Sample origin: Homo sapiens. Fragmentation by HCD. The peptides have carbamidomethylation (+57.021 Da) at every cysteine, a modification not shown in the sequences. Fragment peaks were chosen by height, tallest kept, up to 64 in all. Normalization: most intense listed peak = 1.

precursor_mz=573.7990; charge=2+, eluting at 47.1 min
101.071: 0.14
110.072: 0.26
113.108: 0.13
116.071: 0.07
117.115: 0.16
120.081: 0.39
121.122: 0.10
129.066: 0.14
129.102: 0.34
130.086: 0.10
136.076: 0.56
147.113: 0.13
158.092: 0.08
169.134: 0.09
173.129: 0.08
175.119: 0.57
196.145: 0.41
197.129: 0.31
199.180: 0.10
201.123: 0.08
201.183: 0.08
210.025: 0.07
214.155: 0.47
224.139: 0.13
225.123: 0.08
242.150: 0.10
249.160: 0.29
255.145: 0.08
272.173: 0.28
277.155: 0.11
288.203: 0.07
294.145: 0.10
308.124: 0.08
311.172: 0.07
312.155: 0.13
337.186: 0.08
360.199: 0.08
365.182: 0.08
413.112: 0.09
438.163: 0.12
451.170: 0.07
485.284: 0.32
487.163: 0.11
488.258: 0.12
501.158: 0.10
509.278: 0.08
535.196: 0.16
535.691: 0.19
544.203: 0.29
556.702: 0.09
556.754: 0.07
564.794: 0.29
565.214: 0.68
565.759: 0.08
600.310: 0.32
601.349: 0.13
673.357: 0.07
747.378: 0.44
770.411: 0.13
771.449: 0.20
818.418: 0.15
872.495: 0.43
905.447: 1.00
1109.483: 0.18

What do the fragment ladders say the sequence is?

The precursor's neutral mass is 1145.583 Da, given m/z 573.7990 and charge 2+.

y-ion ladder, read starting at the C-terminus, from H2O plus a proton (19.018):
y1 175.119: +156.101 = R
y2 272.173: +97.054 = P
y4 485.284: +213.111 = maybe G + R, or N + V; order not shown
y5 600.310: +115.026 = D
y6 747.378: +147.068 = F
y7 818.418: +71.040 = A
y8 905.447: +87.029 = S
What remains between the final y ion and the whole peptide (MH+)? 241.14 = maybe L/I + Q; order not shown

Result: {241.14}SAFD{213.111}PR, incomplete where a mass is shown.

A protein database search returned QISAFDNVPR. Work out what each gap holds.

241.14: QI, 241.143 by calculation
213.111: NV, 213.111 by calculation
The peptide's calculated mass is 1145.583 Da.

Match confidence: high
Matched peaks: 101.071 (a1) | 120.081 (immonium F) | 158.092 (y1-NH3) | 169.134 (int(VP-CO)) | 173.129 (int(IS-CO)) | 175.119 (y1) | 197.129 (int(VP)) | 201.123 (int(IS)) | 214.155 (a2) | 224.139 (b2-H2O) | 225.123 (b2-NH3) | 242.150 (b2) | 255.145 (y2-NH3) | 272.173 (y2) | 311.172 (b3-H2O) | 312.155 (b3-NH3) | 485.284 (y4) | 564.794 (prec-H2O++) | 600.310 (y5) | 747.378 (y6) | 818.418 (y7) | 905.447 (y8)